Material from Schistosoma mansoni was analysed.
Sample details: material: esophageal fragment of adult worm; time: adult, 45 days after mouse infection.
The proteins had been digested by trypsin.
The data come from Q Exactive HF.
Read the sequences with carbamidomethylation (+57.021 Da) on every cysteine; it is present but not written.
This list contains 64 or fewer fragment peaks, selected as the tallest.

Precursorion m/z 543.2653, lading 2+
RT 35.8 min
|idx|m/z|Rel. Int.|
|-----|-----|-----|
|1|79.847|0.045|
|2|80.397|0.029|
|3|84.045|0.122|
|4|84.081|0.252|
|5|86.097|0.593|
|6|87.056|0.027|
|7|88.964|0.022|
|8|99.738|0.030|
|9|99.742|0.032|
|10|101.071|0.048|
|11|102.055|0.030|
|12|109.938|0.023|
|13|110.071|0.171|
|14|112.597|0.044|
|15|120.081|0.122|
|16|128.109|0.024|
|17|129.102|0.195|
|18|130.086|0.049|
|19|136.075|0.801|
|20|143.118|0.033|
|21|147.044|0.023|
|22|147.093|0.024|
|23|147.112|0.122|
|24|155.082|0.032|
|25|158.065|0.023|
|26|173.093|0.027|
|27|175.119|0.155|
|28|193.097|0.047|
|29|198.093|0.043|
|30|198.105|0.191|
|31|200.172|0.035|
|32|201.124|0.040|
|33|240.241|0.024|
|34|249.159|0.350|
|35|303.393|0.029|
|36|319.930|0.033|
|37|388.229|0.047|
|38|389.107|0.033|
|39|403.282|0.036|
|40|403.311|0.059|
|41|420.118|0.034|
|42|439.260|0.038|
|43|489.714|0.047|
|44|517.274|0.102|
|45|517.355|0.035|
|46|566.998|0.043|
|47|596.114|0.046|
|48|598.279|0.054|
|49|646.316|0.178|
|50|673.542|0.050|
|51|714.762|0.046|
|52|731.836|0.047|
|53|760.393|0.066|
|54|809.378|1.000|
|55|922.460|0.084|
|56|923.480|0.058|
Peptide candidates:
1. YLYEENVR (99%)
Mods: none
Formula: C49H72N12O16
Theoretical neutral mass: 1084.5189 Da
Cleavages seen: 6 of 7
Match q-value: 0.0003
Measured neutral mass: 1084.516 Da
Residues whose order the peaks leave open: N6-V7
Interpreted peaks: [(809.38, "y6+"), (136.08, "imm. Y"), (86.10, "imm. L/I"), (249.16, "a2+"), (646.32, "y5+"), (175.12, "y1+"), (84.05, "imm. E-H2O"), (517.27, "y4+"), (922.46, "y7+"), (388.23, "y3+"), (102.06, "imm. E"), (87.06, "imm. N")]